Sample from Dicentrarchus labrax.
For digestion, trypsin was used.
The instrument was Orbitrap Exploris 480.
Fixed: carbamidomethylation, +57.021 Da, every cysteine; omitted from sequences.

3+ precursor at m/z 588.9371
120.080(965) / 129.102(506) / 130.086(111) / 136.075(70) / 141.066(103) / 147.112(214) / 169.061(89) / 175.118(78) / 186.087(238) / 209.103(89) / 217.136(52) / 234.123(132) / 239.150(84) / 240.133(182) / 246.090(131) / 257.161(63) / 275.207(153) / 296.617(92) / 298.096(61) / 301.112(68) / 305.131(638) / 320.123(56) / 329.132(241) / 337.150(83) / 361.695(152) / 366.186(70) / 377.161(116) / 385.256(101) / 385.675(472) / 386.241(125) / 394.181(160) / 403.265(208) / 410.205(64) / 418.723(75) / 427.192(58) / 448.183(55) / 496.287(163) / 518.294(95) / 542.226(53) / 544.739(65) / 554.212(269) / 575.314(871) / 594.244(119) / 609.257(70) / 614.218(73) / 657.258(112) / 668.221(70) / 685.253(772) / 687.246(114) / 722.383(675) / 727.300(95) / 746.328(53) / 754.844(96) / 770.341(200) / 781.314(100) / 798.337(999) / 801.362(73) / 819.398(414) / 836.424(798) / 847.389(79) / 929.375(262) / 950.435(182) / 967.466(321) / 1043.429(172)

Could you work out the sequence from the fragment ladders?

The precursor sits at m/z 588.9371 with charge 3+, so the neutral mass is 1763.789 Da.

Stepping through the y ions from the C-terminus, beginning from water plus a proton (19.018):
y1 147.112: +128.094 = K
y2 275.207: +128.095 = K
y3 403.265: +128.058 = Q
y4 518.294: +115.029 = D
y5 575.314: +57.020 = G
y6 722.383: +147.069 = F
y7 836.424: +114.041 = N
y8 967.466: +131.042 = M
From the final y ion to the full peptide (MH+): 797.33 = residues left unassigned

b series from the N-terminal end, starting value H+ (1.007):
b2 186.087: +185.080 = possibly A + N, or G + Q (order not shown)
b4 394.181: +208.094 = possibly A + H (order not shown)
b5 554.212: +160.031 = C(+57.02)
b6 685.253: +131.041 = M
b7 798.337: +113.084 = L/I
b8 929.375: +131.038 = M
b9 1043.429: +114.054 = N

So far the sequence reads <gap 185.080><gap 208.094>CMLMNFGDQKK, with masses in place of the unread parts. L is written for L/I.

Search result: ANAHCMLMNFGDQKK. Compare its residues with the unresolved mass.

185.080: AN, 185.080 by calculation
208.094: AH, 208.096 by calculation
Calculated mass 1763.791 Da; observed 1763.789 Da.

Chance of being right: 99%
Peak annotations: [(147.112, "y1"), (275.207, "y2"), (403.265, "y3"), (518.294, "y4"), (575.314, "y5"), (722.383, "y6"), (361.695, "y6(2+)"), (836.424, "y7"), (967.466, "y8"), (754.844, "y12(2+)"), (847.389, "y14(2+)"), (186.087, "b2"), (394.181, "b4"), (554.212, "b5"), (685.253, "b6"), (798.337, "b7"), (929.375, "b8"), (1043.429, "b9"), (129.102, "y1-H2O"), (130.086, "y1-NH3"), (385.256, "y3-H2O"), (386.241, "y3-NH3"), (819.398, "y7-NH3"), (410.205, "y7-NH3(2+)"), (950.435, "y8-NH3"), (746.328, "y12-NH3(2+)"), (169.061, "b2-NH3"), (668.221, "b6-NH3"), (781.314, "b7-NH3"), (366.186, "a4"), (657.258, "a6"), (770.341, "a7"), (209.103, "internal AH"), (246.090, "internal MN"), (257.161, "internal QK"), (298.096, "internal HC"), (301.112, "internal GDQ"), (320.123, "internal FGD"), (448.183, "internal FGDQ"), (120.080, "imm. F")]